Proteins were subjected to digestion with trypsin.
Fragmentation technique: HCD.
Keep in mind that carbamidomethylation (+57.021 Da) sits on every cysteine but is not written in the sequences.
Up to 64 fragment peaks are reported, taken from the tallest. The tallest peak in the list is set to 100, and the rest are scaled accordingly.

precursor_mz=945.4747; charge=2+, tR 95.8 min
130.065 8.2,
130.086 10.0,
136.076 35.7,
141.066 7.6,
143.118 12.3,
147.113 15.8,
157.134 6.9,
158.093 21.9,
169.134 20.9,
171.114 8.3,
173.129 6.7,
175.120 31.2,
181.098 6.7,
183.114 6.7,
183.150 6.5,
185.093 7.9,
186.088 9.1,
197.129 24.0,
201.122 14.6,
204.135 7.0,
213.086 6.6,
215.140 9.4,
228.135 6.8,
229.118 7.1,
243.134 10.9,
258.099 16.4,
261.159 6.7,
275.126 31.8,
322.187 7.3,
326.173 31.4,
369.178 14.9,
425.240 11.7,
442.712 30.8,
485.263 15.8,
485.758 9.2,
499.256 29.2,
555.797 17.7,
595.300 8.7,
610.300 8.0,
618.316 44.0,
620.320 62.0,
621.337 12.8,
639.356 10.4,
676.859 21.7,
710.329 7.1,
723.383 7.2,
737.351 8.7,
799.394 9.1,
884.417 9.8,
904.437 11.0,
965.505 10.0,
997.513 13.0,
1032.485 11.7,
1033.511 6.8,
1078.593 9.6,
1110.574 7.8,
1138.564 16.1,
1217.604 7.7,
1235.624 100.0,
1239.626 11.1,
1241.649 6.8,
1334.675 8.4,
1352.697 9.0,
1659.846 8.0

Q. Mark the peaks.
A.
147.113 → y1
204.135 → y2
639.356 → y6
799.394 → y7
1138.564 → y10
1235.624 → y11
618.316 → y11^2
1334.675 → y12
1659.846 → y15
130.086 → y1-17
485.263 → y5-17
1217.604 → y11-18
213.086 → b2-18
326.173 → int(EPV)
425.240 → int(PVEV)

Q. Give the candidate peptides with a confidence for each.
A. TEPVEVPPELCHGIQGK [0.99]

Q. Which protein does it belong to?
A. 5'-3' exoribonuclease 2 (XRN2, Q9H0D6), residues 705 to 721.

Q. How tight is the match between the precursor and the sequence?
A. A theoretical m/z of 945.4749 puts the error at -0.2 ppm.

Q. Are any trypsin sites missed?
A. The peptide contains none.